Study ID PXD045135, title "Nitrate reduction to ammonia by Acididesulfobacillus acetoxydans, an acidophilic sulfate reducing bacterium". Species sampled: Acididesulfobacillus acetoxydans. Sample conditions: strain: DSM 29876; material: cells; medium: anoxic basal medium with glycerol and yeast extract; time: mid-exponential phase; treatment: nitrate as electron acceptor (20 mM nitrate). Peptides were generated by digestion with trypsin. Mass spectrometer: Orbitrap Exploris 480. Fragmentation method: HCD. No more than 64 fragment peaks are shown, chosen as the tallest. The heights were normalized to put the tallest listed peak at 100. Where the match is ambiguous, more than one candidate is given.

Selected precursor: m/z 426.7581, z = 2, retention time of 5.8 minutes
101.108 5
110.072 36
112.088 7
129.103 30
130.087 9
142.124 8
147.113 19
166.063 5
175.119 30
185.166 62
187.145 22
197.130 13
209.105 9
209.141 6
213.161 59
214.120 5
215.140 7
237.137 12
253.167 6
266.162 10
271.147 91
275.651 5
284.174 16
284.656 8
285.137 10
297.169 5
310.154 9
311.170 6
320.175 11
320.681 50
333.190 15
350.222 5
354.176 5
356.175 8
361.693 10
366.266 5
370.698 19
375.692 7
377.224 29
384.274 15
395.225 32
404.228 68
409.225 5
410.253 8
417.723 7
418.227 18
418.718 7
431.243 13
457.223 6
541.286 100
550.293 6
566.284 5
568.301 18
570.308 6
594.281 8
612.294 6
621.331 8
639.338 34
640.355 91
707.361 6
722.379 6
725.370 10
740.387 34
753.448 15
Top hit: VLVHAGTR
Chance of being right: 99%
Modifications: none | Theoretical neutral mass: 851.4977 Da | Matched intensity: 57% | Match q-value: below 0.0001 | Measured neutral mass: 851.502 Da | Order not fixed by the main ion series: G6-T7
What each peak is: {"110.072": "imm H", "112.088": "imm R-NH3", "175.119": "y1", "185.166": "a2", "209.105": "internal HA", "209.141": "internal VH-CO", "213.161": "b2", "237.137": "internal VH", "271.147": "y5²⁺", "320.681": "y6²⁺", "333.190": "y3", "350.222": "internal LVH", "377.224": "y7²⁺", "404.228": "y4", "541.286": "y5", "640.355": "y6", "753.448": "y7"}